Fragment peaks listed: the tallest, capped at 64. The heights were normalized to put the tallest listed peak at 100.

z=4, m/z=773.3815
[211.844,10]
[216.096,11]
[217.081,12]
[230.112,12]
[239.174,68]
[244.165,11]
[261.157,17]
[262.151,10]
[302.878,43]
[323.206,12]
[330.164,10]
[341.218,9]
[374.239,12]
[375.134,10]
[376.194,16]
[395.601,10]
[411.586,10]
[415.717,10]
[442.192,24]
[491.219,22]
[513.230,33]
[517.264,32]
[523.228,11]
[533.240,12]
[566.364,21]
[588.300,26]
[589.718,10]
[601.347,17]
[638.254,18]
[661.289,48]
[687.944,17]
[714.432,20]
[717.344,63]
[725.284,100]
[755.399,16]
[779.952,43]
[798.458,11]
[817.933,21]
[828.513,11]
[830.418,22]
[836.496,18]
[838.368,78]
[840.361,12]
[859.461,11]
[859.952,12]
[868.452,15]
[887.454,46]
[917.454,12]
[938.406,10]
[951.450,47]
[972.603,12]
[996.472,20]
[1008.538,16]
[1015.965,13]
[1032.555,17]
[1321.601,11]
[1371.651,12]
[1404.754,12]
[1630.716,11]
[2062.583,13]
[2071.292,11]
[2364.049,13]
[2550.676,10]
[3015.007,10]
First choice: [Delta:H(2)C(2)]-VLYDAEISQIHQSVTDTNVILSM[Oxidation]DNSR (0.90)
Calculated monoisotopic mass: 3089.4975 Da; Share of listed intensity explained: 47%; Cleavages seen: 13 of 26; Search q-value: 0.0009; Protein match: Keratin, type II cytoskeletal 2 epidermal (KRT2, P35908); Organism: Homo sapiens; Measured neutral mass: 3089.497 Da; Residues whose order the peaks leave open: V1-L2, Y3-D4, Q9-V19, S26-R27
Marked peaks: b2 at 239.174, y2 at 262.151, internal-EIS at 330.164, a3 at 374.239, y3 at 376.194, y4 at 491.219, b4 at 517.264, b5 at 588.300, y5 at 638.254, y6-CH4SO at 661.289, b6 at 717.344, y6 at 725.284, b7 at 830.418, y7 at 838.368, y8-CH4SO at 887.454, b8 at 917.454, y8 at 951.450

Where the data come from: The specimen is from Mus musculus. Sample details: genotype: wild type; treatment: IgG control pull-down. Proteolysis: trypsin. Instrument: Q Exactive, HCD.